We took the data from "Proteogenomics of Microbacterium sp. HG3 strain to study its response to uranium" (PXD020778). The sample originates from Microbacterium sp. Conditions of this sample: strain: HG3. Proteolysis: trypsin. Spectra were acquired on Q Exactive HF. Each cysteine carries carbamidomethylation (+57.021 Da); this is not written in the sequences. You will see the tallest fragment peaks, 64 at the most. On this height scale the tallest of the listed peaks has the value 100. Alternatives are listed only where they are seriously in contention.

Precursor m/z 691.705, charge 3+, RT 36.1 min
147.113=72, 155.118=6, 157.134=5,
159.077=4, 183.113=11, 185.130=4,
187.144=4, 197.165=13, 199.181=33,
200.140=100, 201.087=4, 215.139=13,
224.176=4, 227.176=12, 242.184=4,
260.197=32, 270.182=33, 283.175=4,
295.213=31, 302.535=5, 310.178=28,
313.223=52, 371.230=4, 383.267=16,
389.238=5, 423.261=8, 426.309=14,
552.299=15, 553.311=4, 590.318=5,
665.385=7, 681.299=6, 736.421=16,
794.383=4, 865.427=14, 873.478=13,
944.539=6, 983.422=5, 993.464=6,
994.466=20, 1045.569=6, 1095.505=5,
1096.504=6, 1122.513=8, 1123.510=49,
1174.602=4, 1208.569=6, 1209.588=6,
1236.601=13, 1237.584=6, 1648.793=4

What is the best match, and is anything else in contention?
AKIITGGGSNETAHAIELYK (prob. 99%)

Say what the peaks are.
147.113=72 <y1>, 155.118=6 <unknown>, 157.134=5 <AI-CO internal>,
159.077=4 <TG internal>, 183.113=11 <b2-NH3>, 185.130=4 <AI internal>,
187.144=4 <IT-CO internal>, 197.165=13 <unknown>, 199.181=33 <II-CO internal>,
200.140=100 <b2>, 201.087=4 <unknown>, 215.139=13 <IT internal>,
224.176=4 <unknown>, 227.176=12 <II internal>, 242.184=4 <unknown>,
260.197=32 <unknown>, 270.182=33 <unknown>, 283.175=4 <unknown>,
295.213=31 <b3-H2O>, 302.535=5 <unknown>, 310.178=28 <y2>,
313.223=52 <b3>, 371.230=4 <unknown>, 383.267=16 <unknown>,
389.238=5 <unknown>, 423.261=8 <y3>, 426.309=14 <b4>,
552.299=15 <y4>, 553.311=4 <unknown>, 590.318=5 <unknown>,
665.385=7 <y5>, 681.299=6 <unknown>, 736.421=16 <y6>,
794.383=4 <unknown>, 865.427=14 <unknown>, 873.478=13 <y7>,
944.539=6 <unknown>, 983.422=5 <unknown>, 993.464=6 <unknown>,
994.466=20 <unknown>, 1045.569=6 <y9>, 1095.505=5 <unknown>,
1096.504=6 <unknown>, 1122.513=8 <unknown>, 1123.510=49 <unknown>,
1174.602=4 <y10>, 1208.569=6 <unknown>, 1209.588=6 <unknown>,
1236.601=13 <unknown>, 1237.584=6 <unknown>, 1648.793=4 <unknown>